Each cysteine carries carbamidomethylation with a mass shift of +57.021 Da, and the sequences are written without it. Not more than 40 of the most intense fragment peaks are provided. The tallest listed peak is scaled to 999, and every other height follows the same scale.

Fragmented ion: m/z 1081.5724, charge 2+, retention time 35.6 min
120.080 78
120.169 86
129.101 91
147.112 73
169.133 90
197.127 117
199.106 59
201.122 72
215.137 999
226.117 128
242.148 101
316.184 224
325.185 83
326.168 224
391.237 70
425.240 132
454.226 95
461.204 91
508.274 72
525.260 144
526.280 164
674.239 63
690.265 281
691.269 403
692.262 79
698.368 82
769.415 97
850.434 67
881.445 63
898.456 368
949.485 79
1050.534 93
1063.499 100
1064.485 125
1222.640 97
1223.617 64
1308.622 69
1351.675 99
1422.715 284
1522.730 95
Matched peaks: y2 +PV = 215.137, y3 +T = 316.184, b7 = 769.415, b8 +E = 898.456, b11 +PQV = 1222.640, b12 +E = 1351.675, b13 +A = 1422.715, y2-H2O = 197.127, y5-H2O = 526.280, internal TP = 199.106, internal VT = 201.122, internal PQ = 226.117, internal PQV = 325.185, internal PVE = 326.168, internal PVEV = 425.240, internal EPQV = 454.226, internal PQVEA = 525.260
Peptide matches:
- AKQQELAEPQVEAPVEVTPV (prob. 0.90)
Chemical formula: C95H156N24O33
Theoretical neutral mass: 2161.1267 Da
Precursor error: +1.7 ppm
Bonds covered: 7 of 19
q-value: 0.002
Measured neutral mass: 2161.130 Da
Order not shown by the fragments: A1-A7, P9-V11, P14-V17, P19-V20

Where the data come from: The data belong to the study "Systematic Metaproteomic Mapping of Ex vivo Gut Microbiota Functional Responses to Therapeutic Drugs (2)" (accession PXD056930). Sample conditions: organism: human gut metagenome; material: feces (ex vivo cultured gut microbiota). Enzyme used for proteolysis: trypsin. The fragmentation method was HCD, and the measurements were made on Orbitrap Exploris 480.